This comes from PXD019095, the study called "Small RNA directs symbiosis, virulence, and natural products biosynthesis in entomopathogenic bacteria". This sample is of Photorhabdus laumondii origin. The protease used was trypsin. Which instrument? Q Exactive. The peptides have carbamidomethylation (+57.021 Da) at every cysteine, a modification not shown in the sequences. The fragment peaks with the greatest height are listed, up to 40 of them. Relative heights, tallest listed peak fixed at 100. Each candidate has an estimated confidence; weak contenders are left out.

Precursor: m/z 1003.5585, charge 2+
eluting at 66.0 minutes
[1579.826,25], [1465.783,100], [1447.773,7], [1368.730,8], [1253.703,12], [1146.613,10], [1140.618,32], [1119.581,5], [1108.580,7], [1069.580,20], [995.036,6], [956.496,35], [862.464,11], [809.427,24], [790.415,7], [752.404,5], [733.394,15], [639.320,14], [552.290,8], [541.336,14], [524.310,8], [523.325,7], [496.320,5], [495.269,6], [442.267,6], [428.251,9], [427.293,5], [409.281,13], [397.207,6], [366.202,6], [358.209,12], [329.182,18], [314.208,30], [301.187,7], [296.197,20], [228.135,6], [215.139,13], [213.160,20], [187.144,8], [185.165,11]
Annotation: {"y(3)": 301.187, "y(4)": 358.209, "y(5)": 495.269, "y(6)": 552.290, "y(7)": 639.320, "y(8)": 752.404, "y(9)": 809.427, "y(10)": 956.496, "y(11)": 1069.580, "y(12)": 1140.618, "y(13)": 1253.703, "y(14)": 1368.730, "y(15)": 1465.783, "y(15)^2": 733.394, "y(16)": 1579.826, "y(16)^2": 790.415, "b(2)": 213.160, "b(3)": 314.208, "b(4)": 427.293, "b(5)": 541.336, "y(15)-H2O": 1447.773, "b(3)-H2O": 296.197, "b(4)-H2O": 409.281, "b(5)-H2O": 523.325, "b(5)-NH3": 524.310, "a(2)": 185.165, "prec-NH3^2": 995.036, "internal-LT-CO": 187.144, "internal-LT": 215.139, "internal-LN": 228.135, "internal-TLN": 329.182, "internal-PDIA": 397.207, "internal-LTLN": 442.267}
Peptide matches:
- VLTLNPDIAIFGLSGHGPGK - 99%
Modifications: none | Chemical formula: C92H148N24O26 | Precursor mass error: +1.4 ppm | Matched intensity: 91% | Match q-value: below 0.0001 | Source protein: ABC transporter substrate-binding protein (GPY51_01635, A0A6L9JFS6) | Position in protein: 117-136 | Protein's organism: Photorhabdus laumondii | Observed mass: 2005.102 Da